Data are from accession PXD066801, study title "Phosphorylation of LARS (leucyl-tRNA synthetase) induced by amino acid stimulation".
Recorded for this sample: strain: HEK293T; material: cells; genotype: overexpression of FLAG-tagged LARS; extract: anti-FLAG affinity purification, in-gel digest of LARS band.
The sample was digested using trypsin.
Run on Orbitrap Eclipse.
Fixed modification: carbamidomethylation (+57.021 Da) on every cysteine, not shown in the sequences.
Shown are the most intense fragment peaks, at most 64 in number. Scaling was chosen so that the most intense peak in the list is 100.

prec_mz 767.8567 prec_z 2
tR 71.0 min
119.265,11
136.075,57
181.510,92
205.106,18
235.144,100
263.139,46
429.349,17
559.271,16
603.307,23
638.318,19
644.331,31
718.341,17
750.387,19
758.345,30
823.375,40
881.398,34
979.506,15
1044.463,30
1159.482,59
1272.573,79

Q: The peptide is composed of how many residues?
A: Residues: 13.

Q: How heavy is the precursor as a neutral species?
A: 1533.699 Da, obtained as 2 × (m/z − 1.00728).

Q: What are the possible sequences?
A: YVIDYYDGGEVNK
P(correct): 0.99

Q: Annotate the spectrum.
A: 136.075 [immonium Y], 235.144 [a2], 263.139 [b2], 603.307 [y6], 718.341 [y7], 881.398 [y8], 1044.463 [y9], 1159.482 [y10], 1272.573 [y11]